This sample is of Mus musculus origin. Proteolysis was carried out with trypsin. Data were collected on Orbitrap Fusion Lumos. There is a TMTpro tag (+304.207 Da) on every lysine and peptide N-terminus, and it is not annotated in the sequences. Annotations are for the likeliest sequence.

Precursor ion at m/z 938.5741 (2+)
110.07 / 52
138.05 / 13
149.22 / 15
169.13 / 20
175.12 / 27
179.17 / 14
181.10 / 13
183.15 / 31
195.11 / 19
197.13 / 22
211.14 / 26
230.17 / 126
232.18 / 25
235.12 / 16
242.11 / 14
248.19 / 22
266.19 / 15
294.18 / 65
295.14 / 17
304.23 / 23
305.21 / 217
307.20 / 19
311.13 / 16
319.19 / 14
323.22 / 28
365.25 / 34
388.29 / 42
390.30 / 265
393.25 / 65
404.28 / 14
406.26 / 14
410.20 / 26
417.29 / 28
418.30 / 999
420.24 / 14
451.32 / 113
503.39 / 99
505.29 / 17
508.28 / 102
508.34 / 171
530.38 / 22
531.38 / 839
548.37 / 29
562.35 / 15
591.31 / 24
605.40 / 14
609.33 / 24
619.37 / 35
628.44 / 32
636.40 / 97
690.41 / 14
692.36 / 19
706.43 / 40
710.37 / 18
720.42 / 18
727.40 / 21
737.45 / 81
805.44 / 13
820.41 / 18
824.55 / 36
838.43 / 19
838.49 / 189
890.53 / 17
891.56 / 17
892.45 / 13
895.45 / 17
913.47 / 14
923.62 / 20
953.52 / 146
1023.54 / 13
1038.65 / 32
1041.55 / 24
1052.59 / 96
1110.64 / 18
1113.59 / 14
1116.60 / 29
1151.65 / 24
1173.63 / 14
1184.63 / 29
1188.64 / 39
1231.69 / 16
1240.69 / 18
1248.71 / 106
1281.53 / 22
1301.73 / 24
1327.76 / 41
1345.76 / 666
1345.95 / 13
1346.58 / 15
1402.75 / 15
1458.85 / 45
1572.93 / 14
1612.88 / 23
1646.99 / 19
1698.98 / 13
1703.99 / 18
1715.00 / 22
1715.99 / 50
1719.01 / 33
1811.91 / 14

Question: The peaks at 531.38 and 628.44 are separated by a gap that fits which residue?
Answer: The spacing comes out at 97.06. That corresponds to proline (P), residue mass 97.05.

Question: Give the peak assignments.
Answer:
418.30,b1+
531.38,b2+
1345.76,y10+
390.30,a1+
305.21,tag ion
838.49,y5+
508.34,y2+
953.52,y6+
451.32,y1+
1248.71,y9+
508.28,internal PPVVD
503.39,a2+
636.40,y3+
1052.59,y7+
737.45,y4+
393.25,internal PPVV
294.18,internal PPV
1458.85,y11+
1327.76,y10-H2O+
824.55,b5+
619.37,y3-NH3+
1038.65,b7+
628.44,b3+
183.15,internal LP-CO
211.14,internal LP
609.33,internal PPVVDT
1151.65,y8+
197.13,internal PV
169.13,internal PV-CO
923.62,b6+
195.11,internal PP
720.42,y4-NH3+
1231.69,y9-NH3+

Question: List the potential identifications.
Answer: LLPPVVDTTQGK (99%)

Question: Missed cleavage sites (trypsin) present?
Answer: Missed sites: 0.

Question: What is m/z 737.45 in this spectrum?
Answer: m/z: 737.45 | Ion: y4+ | Description: the last 4 residues (TQGK), charge 1+